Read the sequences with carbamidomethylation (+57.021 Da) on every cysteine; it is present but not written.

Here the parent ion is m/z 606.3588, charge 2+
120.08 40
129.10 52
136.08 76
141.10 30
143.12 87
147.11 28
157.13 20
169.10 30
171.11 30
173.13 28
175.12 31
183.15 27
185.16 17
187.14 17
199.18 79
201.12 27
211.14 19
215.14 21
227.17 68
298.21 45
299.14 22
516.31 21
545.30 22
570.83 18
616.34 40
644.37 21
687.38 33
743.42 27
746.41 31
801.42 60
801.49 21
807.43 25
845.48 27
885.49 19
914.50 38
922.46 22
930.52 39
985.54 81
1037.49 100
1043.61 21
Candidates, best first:
1) ILALNAAVEAAR, 0.85
2) LLALNAAVEAAR, 0.15
The I/L forms fit the peaks equally well.
Monoisotopic mass: 1210.7034 Da; Bonds covered: 7 of 11
Peak identities, taking the likeliest candidate:
175.12,y1
199.18,a2
227.17,b2
298.21,b3
545.30,y5
616.34,y6
687.38,y7
801.42,y8
914.50,y9
985.54,y10

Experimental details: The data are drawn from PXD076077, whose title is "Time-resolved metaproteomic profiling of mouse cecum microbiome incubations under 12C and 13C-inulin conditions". For digestion, trypsin was used. The mass spectrometer used was Orbitrap Fusion, with HCD as the fragmentation method.